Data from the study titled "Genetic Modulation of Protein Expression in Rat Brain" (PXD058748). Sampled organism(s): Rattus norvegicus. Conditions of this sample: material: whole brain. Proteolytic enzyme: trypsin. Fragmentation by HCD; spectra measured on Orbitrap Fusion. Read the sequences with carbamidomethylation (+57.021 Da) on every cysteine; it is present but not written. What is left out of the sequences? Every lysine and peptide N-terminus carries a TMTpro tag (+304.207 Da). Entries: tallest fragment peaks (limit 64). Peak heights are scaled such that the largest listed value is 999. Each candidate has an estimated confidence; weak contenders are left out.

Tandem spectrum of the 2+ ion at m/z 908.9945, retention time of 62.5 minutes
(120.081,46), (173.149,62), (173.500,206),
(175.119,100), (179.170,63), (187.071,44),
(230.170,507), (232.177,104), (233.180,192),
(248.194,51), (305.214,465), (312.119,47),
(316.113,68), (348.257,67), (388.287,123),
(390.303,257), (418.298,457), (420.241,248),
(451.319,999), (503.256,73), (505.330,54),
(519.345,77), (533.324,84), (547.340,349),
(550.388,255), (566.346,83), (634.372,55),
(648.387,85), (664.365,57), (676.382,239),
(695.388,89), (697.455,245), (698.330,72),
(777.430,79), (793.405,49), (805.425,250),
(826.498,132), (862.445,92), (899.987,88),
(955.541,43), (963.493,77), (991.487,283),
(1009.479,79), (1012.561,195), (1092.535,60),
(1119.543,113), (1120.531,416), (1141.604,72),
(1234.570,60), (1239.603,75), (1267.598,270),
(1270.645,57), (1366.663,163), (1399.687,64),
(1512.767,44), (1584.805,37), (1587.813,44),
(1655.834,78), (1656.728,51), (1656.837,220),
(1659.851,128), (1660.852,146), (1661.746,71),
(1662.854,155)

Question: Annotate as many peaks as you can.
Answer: y1 at 451.319, tag ion at 305.214, b1 at 418.298, b7 at 1120.531, b2 at 547.340, b6 at 991.487, b8 at 1267.598, a1 at 390.303, y2 at 550.388, b4 at 805.425, y3 at 697.455, b3 at 676.382, y6 at 1012.561, b9 at 1366.663, y4 at 826.498, b5 at 862.445, precursor-H2O++ at 899.987, a3 at 648.387, a4 at 777.430, a2 at 519.345, a6 at 963.493, a8 at 1239.603, y7 at 1141.604, EEG internal at 316.113, y9 at 1399.687, a7 at 1092.535, y8 at 1270.645, imm. F at 120.081, EG internal at 187.071, y5 at 955.541

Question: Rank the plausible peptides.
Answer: LEEEGEEFVK
ID confidence: firm

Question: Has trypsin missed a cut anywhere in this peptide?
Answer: Missed sites: 0.

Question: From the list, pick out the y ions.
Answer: y1, y2, y3, y4, y5, y6, y7, y8 and y9.